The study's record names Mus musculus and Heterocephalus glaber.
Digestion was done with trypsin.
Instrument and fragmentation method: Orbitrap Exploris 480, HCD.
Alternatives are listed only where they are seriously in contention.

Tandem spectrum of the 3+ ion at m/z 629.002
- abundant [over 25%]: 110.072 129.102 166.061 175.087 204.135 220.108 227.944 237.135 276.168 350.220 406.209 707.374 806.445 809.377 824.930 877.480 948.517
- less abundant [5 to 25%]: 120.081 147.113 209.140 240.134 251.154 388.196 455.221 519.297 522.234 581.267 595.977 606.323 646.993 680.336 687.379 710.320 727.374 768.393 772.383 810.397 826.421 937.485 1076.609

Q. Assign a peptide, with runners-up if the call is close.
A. VHLSNEEKAAVTSLW(+15.99)GK
Assignment confidence: probable
Not ruled out: none

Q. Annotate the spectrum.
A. 110.072 imm H, 129.102 y1-H2O, 147.113 y1, 204.135 y2, 209.140 a2, 237.135 b2, 350.220 b3, 388.196 y3-H2O, 406.209 y3, 519.297 y4, 595.977 y16(3+), 606.323 y5, 680.336 b6, 707.374 y6, 768.393 y14(2+), 806.445 y7, 809.377 b7, 824.930 y15(2+), 877.480 y8, 937.485 b8, 948.517 y9, 1076.609 y10